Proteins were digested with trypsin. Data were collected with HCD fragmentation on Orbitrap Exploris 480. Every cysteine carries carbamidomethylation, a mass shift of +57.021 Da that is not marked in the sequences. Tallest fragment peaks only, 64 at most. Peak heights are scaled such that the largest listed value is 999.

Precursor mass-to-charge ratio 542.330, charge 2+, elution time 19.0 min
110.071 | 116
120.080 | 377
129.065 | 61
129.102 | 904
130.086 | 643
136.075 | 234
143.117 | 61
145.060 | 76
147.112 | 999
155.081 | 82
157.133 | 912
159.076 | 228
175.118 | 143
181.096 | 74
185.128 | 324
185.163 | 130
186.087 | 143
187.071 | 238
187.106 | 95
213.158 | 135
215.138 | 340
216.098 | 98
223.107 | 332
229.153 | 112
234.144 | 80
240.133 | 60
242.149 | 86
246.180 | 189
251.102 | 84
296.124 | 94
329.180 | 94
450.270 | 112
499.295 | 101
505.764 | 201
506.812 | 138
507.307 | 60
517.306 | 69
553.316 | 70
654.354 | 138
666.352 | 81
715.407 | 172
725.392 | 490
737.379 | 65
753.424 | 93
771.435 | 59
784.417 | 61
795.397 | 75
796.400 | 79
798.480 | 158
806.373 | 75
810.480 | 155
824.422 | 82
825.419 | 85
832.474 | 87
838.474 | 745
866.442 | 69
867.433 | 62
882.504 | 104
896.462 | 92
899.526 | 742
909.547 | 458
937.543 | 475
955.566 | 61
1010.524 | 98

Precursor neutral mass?
Applying (m/z − 1.00728) × 2 yields 1082.645 Da.

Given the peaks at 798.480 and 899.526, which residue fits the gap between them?
Observed difference: 101.046. Matching residue: threonine (T). Residue mass: 101.048.

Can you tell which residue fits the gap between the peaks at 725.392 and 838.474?
Observed difference: 113.082. Matching residue: leucine or isoleucine (L/I). Residue mass: 113.084.

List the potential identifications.
* ALTGRPELVK [secure]

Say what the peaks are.
147.112 → y(1)
246.180 → y(2)
798.480 → y(7)
899.526 → y(8)
450.270 → y(8)²⁺
506.812 → y(9)²⁺
185.128 → b(2)
499.295 → b(5)
725.392 → b(7)
838.474 → b(8)
937.543 → b(9)
129.102 → y(1)-H2O
130.086 → y(1)-NH3
229.153 → y(2)-NH3
882.504 → y(8)-NH3
157.133 → a(2)
810.480 → a(8)
909.547 → a(9)
159.076 → int. TG
185.163 → int. LV-CO
213.158 → int. LV
215.138 → int. LT

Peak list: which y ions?
y1, y2, y7, y8 and y9.

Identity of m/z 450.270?
The peak at m/z 450.270 is y(8)²⁺: the last 8 residues (TGRPELVK), charge 2+.

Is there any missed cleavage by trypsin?
Missed cleavages: none.

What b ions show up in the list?
b2, b5, b7, b8 and b9.